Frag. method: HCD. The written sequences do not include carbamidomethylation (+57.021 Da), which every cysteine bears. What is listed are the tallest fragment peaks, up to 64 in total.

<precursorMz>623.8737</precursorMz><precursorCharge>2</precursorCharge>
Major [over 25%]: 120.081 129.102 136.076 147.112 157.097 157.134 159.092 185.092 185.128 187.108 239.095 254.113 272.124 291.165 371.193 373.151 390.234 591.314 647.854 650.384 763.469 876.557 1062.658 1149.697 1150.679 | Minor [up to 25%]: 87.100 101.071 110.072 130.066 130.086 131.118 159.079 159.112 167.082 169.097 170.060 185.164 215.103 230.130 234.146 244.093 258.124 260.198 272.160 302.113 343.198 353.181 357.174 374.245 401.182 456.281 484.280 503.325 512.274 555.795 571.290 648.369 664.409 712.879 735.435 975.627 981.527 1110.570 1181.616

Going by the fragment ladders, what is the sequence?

The neutral mass is 1245.733 Da for the 2+ precursor at m/z 623.8737.

y series read C-terminus first; origin at water plus a proton (19.018):
y1 147.112: +128.094 = K
y2 234.146: +87.034 = S
y3 291.165: +57.019 = G
y4 390.234: +99.069 = V
y5 503.325: +113.091 = L/I
y6 650.384: +147.059 = F
y7 763.469: +113.085 = L/I
y8 876.557: +113.088 = L/I
y9 975.627: +99.070 = V
y10 1062.658: +87.031 = S
y11 1149.697: +87.039 = S
What remains between the final y ion and the whole peptide (MH+)? 97.04 = P

Reading from the N-terminal end, the b series starts at a proton (1.007):
b2 185.092: +184.085 = a mass that would fit P + S
b3 272.124: +87.032 = S
b4 371.193: +99.069 = V
b5 484.280: +113.087 = L/I

Peptide matched to the spectrum: PSSVLLFLVGSK, computed mass 1245.733 Da. The masses do not tell L from I, so that choice is not read from the ladders.

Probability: 99%
Peak assignments: 147.112 [y1+] | 234.146 [y2+] | 291.165 [y3+] | 390.234 [y4+] | 503.325 [y5+] | 650.384 [y6+] | 763.469 [y7+] | 876.557 [y8+] | 975.627 [y9+] | 1062.658 [y10+] | 1149.697 [y11+] | 185.092 [b2+] | 272.124 [b3+] | 371.193 [b4+] | 484.280 [b5+] | 129.102 [y1-H2O+] | 130.086 [y1-NH3+] | 167.082 [b2-H2O+] | 254.113 [b3-H2O+] | 353.181 [b4-H2O+] | 157.097 [a2+] | 343.198 [a4+] | 456.281 [a5+] | 159.112 [int SV-CO] | 169.097 [int SV-H2O] | 187.108 [int SV] | 374.245 [int LLF] | 120.081 [immonium F]